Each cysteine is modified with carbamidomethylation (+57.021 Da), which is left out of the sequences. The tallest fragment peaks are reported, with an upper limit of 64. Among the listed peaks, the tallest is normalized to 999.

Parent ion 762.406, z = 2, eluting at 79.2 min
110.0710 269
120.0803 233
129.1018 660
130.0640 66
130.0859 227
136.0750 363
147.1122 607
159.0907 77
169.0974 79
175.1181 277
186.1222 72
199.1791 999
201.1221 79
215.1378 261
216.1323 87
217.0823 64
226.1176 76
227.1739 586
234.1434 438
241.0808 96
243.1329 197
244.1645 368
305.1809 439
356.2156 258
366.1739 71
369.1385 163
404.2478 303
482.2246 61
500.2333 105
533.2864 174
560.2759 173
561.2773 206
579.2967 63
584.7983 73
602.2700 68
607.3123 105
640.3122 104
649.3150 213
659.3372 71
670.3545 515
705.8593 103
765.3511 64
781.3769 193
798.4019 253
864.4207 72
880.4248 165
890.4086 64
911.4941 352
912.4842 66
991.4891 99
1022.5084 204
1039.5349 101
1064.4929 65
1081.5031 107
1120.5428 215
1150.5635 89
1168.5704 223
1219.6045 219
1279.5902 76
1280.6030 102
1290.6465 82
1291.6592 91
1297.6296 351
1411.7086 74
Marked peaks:
* 147.1122 = y1 +K
* 234.1434 = y2 +S
* 305.1809 = y3 +A
* 404.2478 = y4 +V
* 533.2864 = y5 +E
* 670.3545 = y6 +H
* 798.4019 = y7 +Q
* 911.4941 = y8 +L
* 1039.5349 = y9 +Q
* 1168.5704 = y10 +E
* 584.7983 = y10^2
* 1297.6296 = y11 +E
* 649.3150 = y11^2
* 705.8593 = y12^2 +L
* 227.1739 = b2 +LL
* 356.2156 = b3 +E
* 1120.5428 = b9
* 1219.6045 = b10 +V
* 1290.6465 = b11 +A
* 129.1018 = y1-H2O
* 130.0859 = y1-NH3
* 216.1323 = y2-H2O
* 781.3769 = y7-NH3
* 1022.5084 = y9-NH3
* 1150.5635 = y10-H2O
* 1280.6030 = y11-NH3
* 640.3122 = y11-H2O^2
* 199.1791 = a2
* 215.1378 = int. LE-CO
* 243.1329 = int. LE
* 366.1739 = int. HEV
* 500.2333 = int. LEEQ
* 110.0710 = imm(H)
* 1291.6592 = b11 isotope
Sequence: LLEEQLQHEVASK (0.99)
Elemental formula: C66H110N18O23
Cleavages seen: 12 of 12
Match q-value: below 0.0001
Stretches of unproven order: none

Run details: Sample source (organism): Mus musculus. Sample details: treatment: proximity labeling with Lamp1 bait. The peptides come from proteins digested with trypsin. Peptides were fragmented with HCD and the spectra were recorded on Q Exactive.